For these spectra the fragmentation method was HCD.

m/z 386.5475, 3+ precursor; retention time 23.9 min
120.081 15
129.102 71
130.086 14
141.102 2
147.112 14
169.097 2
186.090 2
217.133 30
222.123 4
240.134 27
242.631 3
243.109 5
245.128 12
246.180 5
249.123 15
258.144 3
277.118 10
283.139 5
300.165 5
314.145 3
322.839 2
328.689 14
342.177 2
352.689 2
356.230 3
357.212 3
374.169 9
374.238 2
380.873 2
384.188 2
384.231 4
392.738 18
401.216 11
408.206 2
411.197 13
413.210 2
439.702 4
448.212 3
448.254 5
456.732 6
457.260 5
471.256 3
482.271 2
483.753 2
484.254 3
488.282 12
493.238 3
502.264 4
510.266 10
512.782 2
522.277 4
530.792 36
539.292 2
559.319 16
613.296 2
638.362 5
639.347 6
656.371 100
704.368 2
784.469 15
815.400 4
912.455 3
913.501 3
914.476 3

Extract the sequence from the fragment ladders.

The neutral mass of the precursor (m/z 386.5475, 3+) is 1156.621 Da.

y series | from C-terminus | start H2O + H+ (19.018):
y1 147.112: +128.094 = K
y2 246.180: +99.068 = V
y3 374.238: +128.058 = Q
y4 488.282: +114.044 = N
y5 559.319: +71.037 = A
y6 656.371: +97.052 = P
y7 784.469: +128.098 = K
y8 913.501: +129.032 = E
What is left from the last y ion to MH+: 244.13 = a gap that may be F + P, or L/I + M (this step gives no order)

b ladder as read from the N-terminus, with a proton (1.007) as the base:
b2 245.128: +244.121 = a gap that may be F + P, or L/I + M (this step gives no order)
b3 374.169: +129.041 = E
b4 502.264: +128.095 = K
b(n) 912.455: +410.191 = an unresolved gap
Step from the final b ion to the whole peptide (MH+ - H2O): 227.16 = a gap that may be K + V (this step gives no order)

Combined: [244.121 Da]EKPANQVK. These steps give only the mass of each gap.

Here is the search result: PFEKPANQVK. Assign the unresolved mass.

244.121 = PF (calculated 244.121)
Peptide mass: 1156.624 Da (calculated).

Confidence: 0.99
Peak annotations: 656.371 = y6, 129.102 = y1-H2O, 530.792 = y9++, 217.133 = a2, 240.134 = internal-EK-H2O, 392.738 = y7++, 559.319 = y5, 249.123 = internal-FE-CO, 120.081 = immonium F, 784.469 = y7, 328.689 = y6++, 130.086 = y1-NH3, 147.112 = y1, 411.197 = internal-PANQ, 488.282 = y4, 245.128 = b2, 510.266 = internal-PANQV, 277.118 = internal-FE, 374.169 = b3, 639.347 = y6-NH3, 456.732 = b8++, 448.254 = y8-H2O++, 457.260 = y8++, 243.109 = internal-NQ, 246.180 = y2, 283.139 = internal-PAN, 300.165 = b5++, 502.264 = b4, 522.277 = y9-NH3++, 357.212 = y3-NH3, 258.144 = internal-EK, 314.145 = internal-ANQ, 912.455 = b8, 242.631 = b4-H2O++, 913.501 = y8, 471.256 = y4-NH3, 356.230 = y3-H2O, 484.254 = b4-H2O, 169.097 = internal-PA, 374.238 = y3, 342.177 = internal-NQV, 384.188 = b7-NH3++, 380.873 = prec-NH3+++, 413.210 = internal-ANQV, 141.102 = internal-PA-CO